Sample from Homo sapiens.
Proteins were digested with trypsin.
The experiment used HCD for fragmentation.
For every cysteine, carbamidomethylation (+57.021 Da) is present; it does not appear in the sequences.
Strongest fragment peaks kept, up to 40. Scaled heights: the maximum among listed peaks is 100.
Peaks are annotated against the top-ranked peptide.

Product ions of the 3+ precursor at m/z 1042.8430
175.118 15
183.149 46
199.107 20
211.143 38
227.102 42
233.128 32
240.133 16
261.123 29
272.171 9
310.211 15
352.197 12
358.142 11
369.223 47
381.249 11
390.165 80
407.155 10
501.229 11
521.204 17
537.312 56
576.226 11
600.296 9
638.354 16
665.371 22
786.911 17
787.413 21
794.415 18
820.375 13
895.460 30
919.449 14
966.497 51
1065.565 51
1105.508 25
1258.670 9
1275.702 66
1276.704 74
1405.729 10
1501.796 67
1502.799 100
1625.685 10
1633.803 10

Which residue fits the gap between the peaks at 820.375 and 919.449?
A difference of 99.074 is observed; it matches valine (V), residue mass 99.068.

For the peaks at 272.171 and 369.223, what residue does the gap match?
The match is proline (P): gap 97.052, residue mass 97.053.

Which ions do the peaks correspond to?
- 175.12: y1
- 183.15: PI-28 internal
- 199.11: EP-28 internal
- 211.14: PI internal
- 227.10: EP internal
- 233.13: PY-28 internal
- 240.13: b3-18
- 261.12: PY internal
- 272.17: y2
- 310.21: PIV internal
- 352.20: y3-17
- 358.14: EMP internal
- 369.22: y3
- 381.25: PIVA internal
- 390.17: EPY internal
- 407.16: NEY internal
- 521.20: PYEM internal
- 537.31: y5
- 600.30: b6
- 638.35: y12^2
- 665.37: y6
- 794.42: y7
- 820.38: b8
- 895.46: y8
- 919.45: b9
- 966.50: y9
- 1065.57: y10
- 1105.51: b11
- 1258.67: y12-17
- 1275.70: y12
- 1276.70: y12 iso1
- 1501.80: y14
- 1502.80: y14 iso1

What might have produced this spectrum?
VSAVNEYGVGEPYEMPEPIVATEQPAPPR
Conf.: 0.99

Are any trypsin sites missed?
No missed sites.

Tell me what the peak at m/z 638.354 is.
Peak m/z 638.354 -> y12^2: the last 12 residues (PIVATEQPAPPR), charge 2+.

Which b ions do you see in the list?
b6, b8, b9 and b11.

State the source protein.
Titin (TTN, Q8WZ42), residues 29449 to 29477.